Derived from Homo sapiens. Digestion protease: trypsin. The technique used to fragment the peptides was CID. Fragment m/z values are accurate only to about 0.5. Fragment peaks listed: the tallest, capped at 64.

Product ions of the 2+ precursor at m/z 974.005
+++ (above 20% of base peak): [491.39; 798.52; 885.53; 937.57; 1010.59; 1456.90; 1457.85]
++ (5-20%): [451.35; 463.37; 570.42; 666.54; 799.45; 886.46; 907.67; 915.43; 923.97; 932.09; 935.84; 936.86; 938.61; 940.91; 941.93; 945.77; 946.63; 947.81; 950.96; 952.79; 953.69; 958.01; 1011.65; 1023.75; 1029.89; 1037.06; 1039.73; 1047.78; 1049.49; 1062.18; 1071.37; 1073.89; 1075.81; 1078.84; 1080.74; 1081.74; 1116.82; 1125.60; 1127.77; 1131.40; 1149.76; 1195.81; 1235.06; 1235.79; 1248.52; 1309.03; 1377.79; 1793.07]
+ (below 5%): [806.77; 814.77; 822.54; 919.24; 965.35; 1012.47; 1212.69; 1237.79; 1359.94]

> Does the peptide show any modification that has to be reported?
Yes. What should be reported: a TMTpro tag on the N-terminus.

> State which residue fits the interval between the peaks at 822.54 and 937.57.
That is a gap of 115.03, so it matches aspartate (D) (residue mass 115.03).

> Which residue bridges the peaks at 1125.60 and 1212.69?
A gap of 87.09 fits serine (S), residue mass 87.03.

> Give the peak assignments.
1010.59 (y9) | 1456.90 (y13) | 937.57 (b5) | 491.39 (b1) | 798.52 (y7) | 1457.85 (y13 M+1) | 463.37 (a1) | 938.61 (b5 M+1) | 1149.76 (b7) | 1011.65 (y9 M+1) | 570.42 (y5 or b2-H2O) | 1125.60 (y10) | 799.45 (y7 M+1) | 1377.79 (b9) | 1212.69 (y11) | 822.54 (b4)

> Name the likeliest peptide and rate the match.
{"[TMTpro]-WPFSDPDVEGQLPR": "99%"}

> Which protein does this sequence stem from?
Centrosomal protein of 68 kDa (CEP68, Q76N32), residues 600 to 613.